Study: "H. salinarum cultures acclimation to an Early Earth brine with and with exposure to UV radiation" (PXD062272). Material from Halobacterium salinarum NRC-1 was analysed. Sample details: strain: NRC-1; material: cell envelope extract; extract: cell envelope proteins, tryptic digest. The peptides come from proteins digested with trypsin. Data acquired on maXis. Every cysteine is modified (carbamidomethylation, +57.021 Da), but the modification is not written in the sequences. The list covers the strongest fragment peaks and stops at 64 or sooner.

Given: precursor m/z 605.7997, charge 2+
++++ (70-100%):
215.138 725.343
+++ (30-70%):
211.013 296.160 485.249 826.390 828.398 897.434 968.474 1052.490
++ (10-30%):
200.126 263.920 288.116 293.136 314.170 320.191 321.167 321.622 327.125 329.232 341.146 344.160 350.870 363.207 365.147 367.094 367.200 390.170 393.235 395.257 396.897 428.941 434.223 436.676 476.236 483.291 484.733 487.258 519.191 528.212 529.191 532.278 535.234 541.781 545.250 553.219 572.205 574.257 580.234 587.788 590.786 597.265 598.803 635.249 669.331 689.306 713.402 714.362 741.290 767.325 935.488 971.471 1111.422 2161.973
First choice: ELAATYQDTAK - 99%
Modifications: none
Molecular formula: C52H83N13O20
Precursor mass error: -2.4 ppm
Intensity explained: 36%
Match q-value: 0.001
Protein's organism: Halobacterium salinarum
Neutral mass: 1209.585 Da
Stretches of unproven order: E1-L2, Y6-Q7, D8-K11
Peak identities: a2 = 215.138, int DTA = 288.116, b3-H2O = 296.160, b3 = 314.170, b4-H2O = 367.200, y4 = 434.223, y9(2+) = 484.733, y10-H2O(2+) = 532.278, y5-NH3 = 545.250, y6 = 725.343, y7 = 826.390, y8 = 897.434, y9 = 968.474